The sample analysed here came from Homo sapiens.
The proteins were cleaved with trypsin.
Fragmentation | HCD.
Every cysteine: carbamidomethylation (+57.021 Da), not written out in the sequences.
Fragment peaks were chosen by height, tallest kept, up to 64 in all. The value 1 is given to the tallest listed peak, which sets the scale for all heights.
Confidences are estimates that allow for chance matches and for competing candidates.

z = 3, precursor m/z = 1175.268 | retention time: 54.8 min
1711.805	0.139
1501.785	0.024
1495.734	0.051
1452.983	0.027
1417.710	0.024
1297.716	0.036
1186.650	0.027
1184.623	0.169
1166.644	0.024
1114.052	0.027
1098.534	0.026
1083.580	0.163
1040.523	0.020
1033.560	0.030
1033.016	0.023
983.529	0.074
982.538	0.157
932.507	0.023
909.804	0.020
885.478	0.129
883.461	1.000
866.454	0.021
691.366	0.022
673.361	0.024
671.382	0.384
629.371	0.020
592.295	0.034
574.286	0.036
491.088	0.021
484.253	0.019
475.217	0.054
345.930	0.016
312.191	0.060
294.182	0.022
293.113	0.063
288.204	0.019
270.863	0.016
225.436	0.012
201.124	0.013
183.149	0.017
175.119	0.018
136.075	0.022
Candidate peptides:
1. YEVTVVSVRGFEESEPLTGFLTTVPDGPTQLR [99%]
Modified residues: none | Formula: C158H247N39O52 | Calculated mass: 3522.7882 Da | Cleavages seen: 16 of 31 | Observed mass: 3522.782 Da
Peak assignments:
y1 +R	175.119
y2 +L	288.204
y6	671.382
y8 +PD	883.461
y9 +V	982.538
y10 +T	1083.580
y11 +T	1184.623
y12 +L	1297.716
y14 +GF	1501.785
b2 +YE	293.113
b5 +VTV	592.295
b6 +V	691.366
b9 +SVR	1033.560
b13	1495.734
b15 +SE	1711.805
b19^2	1040.523
b20^2 +F	1114.052
y8-NH3	866.454
b4-H2O	475.217
b5-H2O	574.286
b6-H2O	673.361
int VT	201.124
int PLT-H2O	294.182
int PLT	312.191
imm Y	136.075